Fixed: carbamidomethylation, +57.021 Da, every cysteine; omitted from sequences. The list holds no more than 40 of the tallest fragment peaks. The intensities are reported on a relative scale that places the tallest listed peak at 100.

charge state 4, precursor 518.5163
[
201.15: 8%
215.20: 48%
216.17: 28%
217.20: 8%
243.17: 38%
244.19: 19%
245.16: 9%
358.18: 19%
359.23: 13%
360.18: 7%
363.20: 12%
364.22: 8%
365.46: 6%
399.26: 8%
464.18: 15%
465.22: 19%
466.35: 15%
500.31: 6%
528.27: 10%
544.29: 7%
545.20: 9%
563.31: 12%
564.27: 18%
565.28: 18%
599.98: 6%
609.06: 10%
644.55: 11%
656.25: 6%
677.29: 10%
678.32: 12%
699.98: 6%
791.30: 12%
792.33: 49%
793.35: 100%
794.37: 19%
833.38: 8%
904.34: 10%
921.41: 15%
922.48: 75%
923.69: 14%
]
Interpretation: RIEEQQAELDEIRGEQK (prob. 90%)
Modified residues: none
Precursor error: +0.9 ppm
Share of listed intensity explained: 10%
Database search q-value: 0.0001
Protein's organism: Bacillus subtilis
Precursor neutral mass: 2070.036 Da
Labelled peaks: {"y9^2": 544.29, "y9^3": 363.20, "y10^2 +E": 609.06, "y11^2 +A": 644.55, "b3 +RIE": 399.26, "b4 +E": 528.27, "b5 +Q": 656.25, "a4": 500.31}

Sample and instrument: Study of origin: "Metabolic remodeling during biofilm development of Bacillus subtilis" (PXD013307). Species: Bacillus subtilis subsp. subtilis NCIB 3610 = ATCC 6051 = DSM 10. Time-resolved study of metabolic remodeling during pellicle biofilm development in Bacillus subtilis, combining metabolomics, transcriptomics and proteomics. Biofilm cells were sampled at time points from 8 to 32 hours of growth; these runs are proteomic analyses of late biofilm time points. Recorded for this sample: strain: NCIB 3610; material: pellicle biofilm cells; time: 28 h. Peptides were generated by digestion with trypsin. Ions fragmented via HCD. Expect fragment mass errors of up to 0.5 m/z.